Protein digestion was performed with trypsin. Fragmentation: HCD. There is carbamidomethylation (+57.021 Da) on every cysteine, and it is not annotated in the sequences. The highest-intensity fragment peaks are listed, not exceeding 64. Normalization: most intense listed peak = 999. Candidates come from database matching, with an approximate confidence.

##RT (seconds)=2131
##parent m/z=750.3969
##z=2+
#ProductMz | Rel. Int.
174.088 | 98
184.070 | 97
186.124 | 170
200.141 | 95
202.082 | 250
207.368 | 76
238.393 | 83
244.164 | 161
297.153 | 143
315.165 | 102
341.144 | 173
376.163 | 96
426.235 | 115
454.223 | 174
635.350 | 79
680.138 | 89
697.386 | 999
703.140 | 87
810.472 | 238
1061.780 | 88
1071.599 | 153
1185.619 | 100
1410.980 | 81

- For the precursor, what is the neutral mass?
  The value is 1498.779 Da, the product of (m/z − 1.00728) and 2.

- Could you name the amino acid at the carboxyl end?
  The residue is lysine (K).

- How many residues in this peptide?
  Number of residues: 13.

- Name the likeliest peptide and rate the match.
  NSINNFIPENLPK (near certain)

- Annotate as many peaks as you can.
  174.088: a2
184.070: b2-H2O
202.082: b2
244.164: y2
297.153: b3-H2O
315.165: b3
341.144: internal PEN
376.163: internal NNF
697.386: y6
810.472: y7
1071.599: y9
1185.619: y10